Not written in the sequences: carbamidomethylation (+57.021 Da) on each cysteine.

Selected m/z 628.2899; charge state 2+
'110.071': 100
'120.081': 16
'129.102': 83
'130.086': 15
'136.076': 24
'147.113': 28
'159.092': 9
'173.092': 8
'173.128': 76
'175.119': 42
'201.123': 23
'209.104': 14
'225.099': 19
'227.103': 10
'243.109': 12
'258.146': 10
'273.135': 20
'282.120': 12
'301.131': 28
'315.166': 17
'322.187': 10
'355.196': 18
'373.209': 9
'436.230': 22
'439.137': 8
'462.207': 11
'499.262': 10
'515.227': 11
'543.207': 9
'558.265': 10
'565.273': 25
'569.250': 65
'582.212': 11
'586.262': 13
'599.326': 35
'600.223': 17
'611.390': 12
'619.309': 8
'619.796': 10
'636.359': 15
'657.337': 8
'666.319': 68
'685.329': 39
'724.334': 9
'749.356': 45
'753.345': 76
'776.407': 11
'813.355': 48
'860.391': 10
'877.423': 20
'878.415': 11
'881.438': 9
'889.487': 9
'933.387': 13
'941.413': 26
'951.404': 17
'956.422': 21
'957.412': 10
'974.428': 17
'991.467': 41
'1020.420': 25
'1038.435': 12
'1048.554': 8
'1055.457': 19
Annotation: 175.12 -> y_1+ +R, 322.19 -> y_2+ +F, 436.23 -> y_3+ +N, 565.27 -> y_4+ +E, 666.32 -> y_5+ +T, 813.36 -> y_6+ +M[Oxidation], 941.41 -> y_7+ +Q, 1055.46 -> y_8+ +N, 201.12 -> b_2+ +SL, 315.17 -> b_3+ +N, 749.36 -> y_6-CH4SO+, 462.21 -> y_7-H2O++, 1038.44 -> y_8-NH3+, 173.13 -> a_2+, 120.08 -> immonium F
ID: SLNQM[Oxidation]TENFR, 99%
Monoisotopic mass: 1254.5663 Da
Cleavages seen: 8 of 9
Precursor neutral mass: 1254.565 Da

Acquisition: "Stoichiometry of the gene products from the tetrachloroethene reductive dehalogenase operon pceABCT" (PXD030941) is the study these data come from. Digest: trypsin. The instrument used was Orbitrap Exploris 480.